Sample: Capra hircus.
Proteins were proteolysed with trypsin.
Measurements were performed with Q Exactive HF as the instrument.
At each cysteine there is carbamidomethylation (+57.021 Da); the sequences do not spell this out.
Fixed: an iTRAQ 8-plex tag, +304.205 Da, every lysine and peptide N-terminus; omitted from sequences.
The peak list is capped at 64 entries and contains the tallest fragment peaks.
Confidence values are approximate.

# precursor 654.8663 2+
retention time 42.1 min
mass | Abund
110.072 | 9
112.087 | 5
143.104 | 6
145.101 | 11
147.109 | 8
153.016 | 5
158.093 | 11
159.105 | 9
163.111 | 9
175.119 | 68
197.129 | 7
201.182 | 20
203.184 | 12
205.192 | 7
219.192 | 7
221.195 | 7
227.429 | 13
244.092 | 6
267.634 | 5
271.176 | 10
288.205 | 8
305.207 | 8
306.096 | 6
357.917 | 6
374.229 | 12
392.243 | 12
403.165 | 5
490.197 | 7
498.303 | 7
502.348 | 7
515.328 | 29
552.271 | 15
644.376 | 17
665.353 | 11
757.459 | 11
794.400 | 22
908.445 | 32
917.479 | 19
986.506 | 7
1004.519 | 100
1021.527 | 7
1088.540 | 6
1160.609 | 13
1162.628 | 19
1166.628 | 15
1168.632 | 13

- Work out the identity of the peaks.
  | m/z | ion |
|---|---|
| 175.119 | y1 +R |
| 288.205 | y2 +L |
| 515.328 | y4 +NI |
| 644.376 | y5 +E |
| 757.459 | y6 +I |
| 917.479 | y7 +C |
| 392.243 | b1 +S |
| 552.271 | b2 +C |
| 665.353 | b3 +I |
| 794.400 | b4 +E |
| 908.445 | b5 +N |
| 1021.527 | b6 +I |
| 158.093 | y1-17 |
| 271.176 | y2-17 |
| 498.303 | y4-17 |
| 1004.519 | b6-17 |
| 244.092 | internal-EN |
| 403.165 | internal-CIE |
| 112.087 | R-17 immonium |

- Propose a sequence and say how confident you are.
  SCIENILR (99%)

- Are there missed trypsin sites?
  There are none.

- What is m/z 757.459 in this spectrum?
  Ion y6 is the peak at m/z 757.459: the last 6 residues (IENILR), charge 1+.

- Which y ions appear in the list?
  y1, y2, y4, y5, y6 and y7.